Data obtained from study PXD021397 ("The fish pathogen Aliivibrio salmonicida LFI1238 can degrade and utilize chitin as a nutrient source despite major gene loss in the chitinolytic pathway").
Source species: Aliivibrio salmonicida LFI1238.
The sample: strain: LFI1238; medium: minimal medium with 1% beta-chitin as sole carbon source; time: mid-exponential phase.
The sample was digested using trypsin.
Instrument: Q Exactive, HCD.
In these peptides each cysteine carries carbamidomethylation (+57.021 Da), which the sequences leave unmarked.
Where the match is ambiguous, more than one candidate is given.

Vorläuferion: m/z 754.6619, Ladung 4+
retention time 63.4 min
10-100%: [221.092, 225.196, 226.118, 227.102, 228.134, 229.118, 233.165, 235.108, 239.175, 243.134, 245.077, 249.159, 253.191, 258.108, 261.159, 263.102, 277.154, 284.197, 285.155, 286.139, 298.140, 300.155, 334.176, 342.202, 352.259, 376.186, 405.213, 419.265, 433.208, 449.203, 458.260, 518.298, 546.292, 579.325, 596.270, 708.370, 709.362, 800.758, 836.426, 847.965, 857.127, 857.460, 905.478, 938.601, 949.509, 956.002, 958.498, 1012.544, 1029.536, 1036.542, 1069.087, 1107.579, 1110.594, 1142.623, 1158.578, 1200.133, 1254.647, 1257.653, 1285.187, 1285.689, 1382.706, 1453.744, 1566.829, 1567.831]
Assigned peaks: y4 (579.325); y5 (708.370); y6 (836.426); y7 (949.509); y8 (1036.542); y9 (1107.579); y10 (1254.647); y11 (1382.706); y12 (1453.744); y13 (1566.829); y14^2 (847.965); y15^2 (905.478); y16^2 (956.002); y17^2 (1012.544); y18^2 (1069.087); y19^2 (1142.623); y20^2 (1200.133); y22^2 (1285.187); y22^3 (857.127); b3 (284.197); y3-H2O (405.213); int. GID (286.139); int. LYG (334.176); int. IDF (376.186); int. GIDF (433.208); int. YGID (449.203); int. ITDK (458.260); y22^3 isotope (857.460); y22^2 isotope (1285.689); y13 isotope (1567.831)
Suggested sequence: VALYGIDFLITDKLAQFASLQERFEK (99%)
Molecular formula: C141H219N33O40 | Calculated monoisotopic mass: 3014.6117 Da | Precursor mass error: +2.2 ppm | Share of listed intensity explained: 56% | Bonds covered: 19 of 25 | Stretches of unproven order: V1-L3, G5-I6, R23-K26